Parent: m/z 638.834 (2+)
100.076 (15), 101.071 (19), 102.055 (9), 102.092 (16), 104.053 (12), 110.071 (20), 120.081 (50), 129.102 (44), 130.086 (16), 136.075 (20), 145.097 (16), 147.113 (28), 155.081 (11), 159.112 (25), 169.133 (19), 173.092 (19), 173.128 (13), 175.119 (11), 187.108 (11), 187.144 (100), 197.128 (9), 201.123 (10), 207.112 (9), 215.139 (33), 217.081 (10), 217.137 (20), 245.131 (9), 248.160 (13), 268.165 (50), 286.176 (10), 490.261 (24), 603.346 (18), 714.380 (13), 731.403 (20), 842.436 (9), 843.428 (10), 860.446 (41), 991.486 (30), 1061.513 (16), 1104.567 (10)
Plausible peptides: {"ATLMEQLNQTK": 0.99}
PTMs: none; Formula: C53H93N15O19S; Bond coverage: 8 of 10; From protein: Kinesin-like kinetochore motor protein CENP-meta (cmet, Q9NCG0); Position in protein: 1399-1409; Species: Drosophila melanogaster; Neutral mass: 1275.653 Da; Residues the ladder does not order: A1-T2, N8-Q9
Peaks accounted for:
101.071	Imm-Q
102.055	Imm-E
104.053	Imm-M
129.102	y1-H2O
130.086	y1-NH3
145.097	a2
147.113	y1
155.081	b2-H2O
173.092	b2
187.144	internal TL-CO
197.128	internal TL-H2O
215.139	internal TL
217.137	internal LM-CO
245.131	internal LM
248.160	y2
268.165	b3-H2O
286.176	b3
490.261	y4
603.346	y5
714.380	y6-NH3
731.403	y6
842.436	y7-H2O
860.446	y7
991.486	y8
1104.567	y9

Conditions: Source organism: Drosophila melanogaster. The digest was prepared with trypsin. Data were collected with HCD fragmentation on Q Exactive.